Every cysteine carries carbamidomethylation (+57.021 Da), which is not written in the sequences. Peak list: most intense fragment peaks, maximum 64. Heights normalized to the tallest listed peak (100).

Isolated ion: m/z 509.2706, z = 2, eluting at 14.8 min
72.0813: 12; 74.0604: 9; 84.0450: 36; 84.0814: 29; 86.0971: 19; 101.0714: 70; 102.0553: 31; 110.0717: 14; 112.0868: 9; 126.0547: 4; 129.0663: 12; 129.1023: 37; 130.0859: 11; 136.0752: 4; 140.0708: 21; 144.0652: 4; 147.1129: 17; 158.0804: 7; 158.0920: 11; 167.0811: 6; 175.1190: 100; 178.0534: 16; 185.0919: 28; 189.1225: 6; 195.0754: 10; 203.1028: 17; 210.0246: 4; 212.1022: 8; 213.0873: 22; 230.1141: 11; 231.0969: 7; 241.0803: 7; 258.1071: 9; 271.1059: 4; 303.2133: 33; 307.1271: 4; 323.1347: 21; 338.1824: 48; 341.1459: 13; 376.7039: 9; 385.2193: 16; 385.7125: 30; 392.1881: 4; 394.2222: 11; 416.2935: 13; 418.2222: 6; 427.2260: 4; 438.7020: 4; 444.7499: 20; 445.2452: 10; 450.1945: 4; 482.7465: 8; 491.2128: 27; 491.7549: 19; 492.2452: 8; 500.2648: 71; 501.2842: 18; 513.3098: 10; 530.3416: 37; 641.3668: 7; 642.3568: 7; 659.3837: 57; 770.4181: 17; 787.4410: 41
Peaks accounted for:
175.1190: y1
303.2133: y2
416.2935: y3
530.3416: y4
659.3837: y5
787.4410: y6
394.2222: y6++
444.7499: y7++
231.0969: b2
158.0920: y1-NH3
513.3098: y4-NH3
641.3668: y5-H2O
642.3568: y5-NH3
770.4181: y6-NH3
385.2193: y6-H2O++
385.7125: y6-NH3++
213.0873: b2-H2O
341.1459: b3-H2O
102.0553: a1
203.1028: a2
500.2648: prec-H2O++
212.1022: int(TQ-H2O)
230.1141: int(TQ)
258.1071: int(QE)
74.0604: T immonium
84.0450: E-H2O immonium
84.0814: K-NH3 immonium
86.0971: L/I immonium
101.0714: Q immonium
112.0868: R-NH3 immonium
Best match: ETQENIKR
Match confidence: very strong
Mods: none; Molecular formula: C41H72N14O16; Calculated mass: 1016.5251 Da; Precursor error: +1.5 ppm; Bond coverage: 7 of 7; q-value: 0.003; From protein: Thimet oligopeptidase (THOP1, P52888); Protein positions: 159-166; Precursor neutral mass: 1016.527 Da

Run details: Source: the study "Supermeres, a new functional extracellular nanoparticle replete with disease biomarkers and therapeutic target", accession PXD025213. Sample organism: Homo sapiens. Peptides were produced with trypsin as the protease. Acquired on Q Exactive Plus with HCD.